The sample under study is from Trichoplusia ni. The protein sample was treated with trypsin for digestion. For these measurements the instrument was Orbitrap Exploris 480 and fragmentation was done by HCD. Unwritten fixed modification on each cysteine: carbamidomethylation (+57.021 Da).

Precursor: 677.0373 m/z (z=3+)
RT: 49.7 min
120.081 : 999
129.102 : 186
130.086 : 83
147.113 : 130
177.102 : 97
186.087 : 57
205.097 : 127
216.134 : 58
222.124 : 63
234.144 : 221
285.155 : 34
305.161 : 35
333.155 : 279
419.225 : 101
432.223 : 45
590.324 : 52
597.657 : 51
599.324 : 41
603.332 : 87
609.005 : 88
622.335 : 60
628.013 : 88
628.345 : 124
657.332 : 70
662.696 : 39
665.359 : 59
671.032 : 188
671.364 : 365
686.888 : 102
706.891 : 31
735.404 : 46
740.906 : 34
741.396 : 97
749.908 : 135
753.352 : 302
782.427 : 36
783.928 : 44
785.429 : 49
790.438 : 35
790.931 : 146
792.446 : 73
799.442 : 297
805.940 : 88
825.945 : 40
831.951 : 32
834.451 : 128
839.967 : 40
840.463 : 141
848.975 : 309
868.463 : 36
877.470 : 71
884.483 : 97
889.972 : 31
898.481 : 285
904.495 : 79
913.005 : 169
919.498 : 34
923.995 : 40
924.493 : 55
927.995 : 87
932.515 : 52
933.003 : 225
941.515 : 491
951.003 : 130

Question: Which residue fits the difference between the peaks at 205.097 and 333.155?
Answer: The gap equals 128.058 and corresponds to glutamine (Q), which has a residue mass of 128.059.

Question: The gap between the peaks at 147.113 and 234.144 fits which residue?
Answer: Peak-to-peak difference 87.031; matches serine (S), residue mass 87.032.

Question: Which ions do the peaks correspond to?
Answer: 147.113 [y1] | 234.144 [y2] | 419.225 [y4] | 657.332 [y6] | 749.908 [y13(2+)] | 799.442 [y14(2+)] | 848.975 [y15(2+)] | 913.005 [y16(2+)] | 609.005 [y16(3+)] | 941.515 [y17(2+)] | 628.013 [y17(3+)] | 205.097 [b2] | 333.155 [b3] | 432.223 [b4] | 686.888 [b12(2+)] | 805.940 [b14(2+)] | 834.451 [b15(2+)] | 898.481 [b16(2+)] | 129.102 [y1-18] | 130.086 [y1-17] | 216.134 [y2-18] | 740.906 [y13-18(2+)] | 741.396 [y13-17(2+)] | 790.438 [y14-18(2+)] | 790.931 [y14-17(2+)] | 839.967 [y15-18(2+)] | 840.463 [y15-17(2+)] | 904.495 [y16-17(2+)] | 932.515 [y17-18(2+)] | 825.945 [b15-17(2+)] | 889.972 [b16-17(2+)] | 177.102 [a2] | 305.161 [a3] | 671.032 [precursor-18(3+)] | 671.364 [precursor-17(3+)] | 186.087 [internal-GQ] | 285.155 [internal-GQV] | 120.081 [immonium F] | 628.345 [y17(3+) iso1]

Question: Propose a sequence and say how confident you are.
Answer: FGQVVSTRILRDTHGQSK
Reliability: 0.99